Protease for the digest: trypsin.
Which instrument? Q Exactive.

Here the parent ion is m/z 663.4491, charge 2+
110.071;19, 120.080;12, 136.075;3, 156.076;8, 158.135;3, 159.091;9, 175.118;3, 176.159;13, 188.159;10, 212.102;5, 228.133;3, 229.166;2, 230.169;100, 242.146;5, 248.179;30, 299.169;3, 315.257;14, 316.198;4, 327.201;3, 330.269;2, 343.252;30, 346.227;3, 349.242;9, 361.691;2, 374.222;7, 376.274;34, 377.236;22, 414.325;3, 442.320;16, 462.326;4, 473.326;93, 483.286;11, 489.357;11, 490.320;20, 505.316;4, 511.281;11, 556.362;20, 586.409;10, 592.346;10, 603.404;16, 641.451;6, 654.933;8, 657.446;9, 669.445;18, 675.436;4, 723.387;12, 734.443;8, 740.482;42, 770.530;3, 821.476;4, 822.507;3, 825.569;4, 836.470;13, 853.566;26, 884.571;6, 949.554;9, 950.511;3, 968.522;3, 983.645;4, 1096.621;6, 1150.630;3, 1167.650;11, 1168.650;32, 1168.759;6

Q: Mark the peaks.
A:
- y1 +K[+229.1629], 376.274
- y2 +P, 473.326
- y3 +I, 586.409
- y4 +A, 657.446
- y5 +L, 770.530
- y6 +N, 884.571
- y7 +V, 983.645
- b1 +[+229.1629]-L, 343.252
- b2 +V, 442.320
- b3 +N, 556.362
- b4 +L, 669.445
- b5 +A, 740.482
- b6 +I, 853.566
- a1, 315.257
- a2, 414.325
- a4, 641.451
- a6, 825.569
- precursor-NH3^2, 654.933
- internal NL, 228.133
- internal NLA, 299.169
- internal VNL, 327.201
- tag ion, 230.169

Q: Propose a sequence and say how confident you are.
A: [+229.1629]-LVNLAIPK[+229.1629], probability 0.99

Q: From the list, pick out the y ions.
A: y1, y2, y3, y4, y5, y6 and y7.

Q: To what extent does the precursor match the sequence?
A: theoretical_mz=663.4497; error=-0.9 ppm.

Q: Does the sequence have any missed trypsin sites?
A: No missed cleavages.

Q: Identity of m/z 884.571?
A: At m/z 884.571 the ion is y6, which denotes the last 6 residues (NLAIPK), charge 1+.